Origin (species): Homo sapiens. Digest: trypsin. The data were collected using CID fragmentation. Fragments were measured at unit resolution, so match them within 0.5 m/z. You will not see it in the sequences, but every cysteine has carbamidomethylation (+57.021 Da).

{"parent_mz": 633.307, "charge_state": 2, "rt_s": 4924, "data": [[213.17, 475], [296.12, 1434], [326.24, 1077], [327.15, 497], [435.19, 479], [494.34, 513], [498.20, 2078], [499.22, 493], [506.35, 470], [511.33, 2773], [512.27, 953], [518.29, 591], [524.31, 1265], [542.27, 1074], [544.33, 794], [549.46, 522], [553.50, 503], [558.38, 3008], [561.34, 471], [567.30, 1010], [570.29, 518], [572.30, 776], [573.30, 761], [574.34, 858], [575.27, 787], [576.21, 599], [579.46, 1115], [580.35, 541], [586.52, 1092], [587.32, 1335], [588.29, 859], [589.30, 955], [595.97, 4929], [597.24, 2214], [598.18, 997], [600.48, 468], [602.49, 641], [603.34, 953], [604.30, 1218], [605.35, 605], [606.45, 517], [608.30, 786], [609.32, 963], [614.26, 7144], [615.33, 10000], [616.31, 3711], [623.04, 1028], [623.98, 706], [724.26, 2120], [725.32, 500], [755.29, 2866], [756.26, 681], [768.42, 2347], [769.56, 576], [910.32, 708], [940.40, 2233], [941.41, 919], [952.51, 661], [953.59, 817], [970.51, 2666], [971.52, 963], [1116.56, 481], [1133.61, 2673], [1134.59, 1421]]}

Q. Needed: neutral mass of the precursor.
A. 1264.599 Da, obtained as 2 × (m/z − 1.00728).

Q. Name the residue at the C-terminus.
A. Glycine (G)

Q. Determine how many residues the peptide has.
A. Length: 12 residues.

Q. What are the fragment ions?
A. 296.12 y3 | 498.20 y5 | 755.29 y7 | 940.40 y9 | 213.17 b2 | 326.24 b3 | 511.33 b5 | 768.42 b7 | 970.51 b9 | 1133.61 b10 | 608.30 y6-H2O | 494.34 b5-NH3 | 952.51 b9-H2O | 1116.56 b10-NH3 | 499.22 y5 iso1 | 512.27 b5 iso1 | 756.26 y7 iso1 | 769.56 b7 iso1 | 941.41 y9 iso1 | 971.52 b9 iso1 | 1134.59 b10 iso1

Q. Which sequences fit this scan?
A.
* IVLGQEQDSYGG, 0.99

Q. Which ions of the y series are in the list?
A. y3, y5, y7 and y9.

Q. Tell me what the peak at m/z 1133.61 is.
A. The peak at m/z 1133.61 is assigned to b10, which represents the first 10 residues (IVLGQEQDSY), charge 1+.

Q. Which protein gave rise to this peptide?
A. Serum amyloid P-component (APCS, P02743), residues 150 to 161.